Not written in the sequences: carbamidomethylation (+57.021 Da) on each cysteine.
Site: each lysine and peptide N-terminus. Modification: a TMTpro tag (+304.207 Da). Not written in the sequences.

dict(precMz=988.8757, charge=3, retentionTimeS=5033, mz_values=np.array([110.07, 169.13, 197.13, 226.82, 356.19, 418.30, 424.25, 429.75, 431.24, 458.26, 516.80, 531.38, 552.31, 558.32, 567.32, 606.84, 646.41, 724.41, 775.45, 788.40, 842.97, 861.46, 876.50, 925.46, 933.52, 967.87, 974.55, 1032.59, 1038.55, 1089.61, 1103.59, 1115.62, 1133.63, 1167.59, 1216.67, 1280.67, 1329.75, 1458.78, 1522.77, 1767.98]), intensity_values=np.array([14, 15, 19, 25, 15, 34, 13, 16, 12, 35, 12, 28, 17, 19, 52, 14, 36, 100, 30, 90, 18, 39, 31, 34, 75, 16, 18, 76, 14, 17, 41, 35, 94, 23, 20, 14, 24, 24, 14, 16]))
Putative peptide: LIDETGVTPVINQIELHPLM(+15.99)QQR - 0.99
Modifications: oxidation on M20
Monoisotopic mass: 2963.6075 Da
Bonds covered: 16 of 22
Annotation: 431.24 [y3+], 788.40 [y6+], 925.46 [y7+], 1038.55 [y8+], 1167.59 [y9+], 1280.67 [y10+], 1522.77 [y12+], 418.30 [b1+], 531.38 [b2+], 646.41 [b3+], 775.45 [b4+], 876.50 [b5+], 933.52 [b6+], 1032.59 [b7+], 1133.63 [b8+], 1329.75 [b10+], 724.41 [y6-CH4SO+], 861.46 [y7-CH4SO+], 974.55 [y8-CH4SO+], 1103.59 [y9-CH4SO+], 1216.67 [y10-CH4SO+], 1458.78 [y12-CH4SO+], 1767.98 [y15-CH4SO+], 1115.62 [b8-H2O+], 169.13 [int PV-CO], 197.13 [int PV], 356.19 [int INQ], 424.25 [int PVIN], 552.31 [int PVINQ], 110.07 [Imm-H]

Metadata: Proteins were subjected to digestion with trypsin. Data acquired on Orbitrap Fusion Lumos.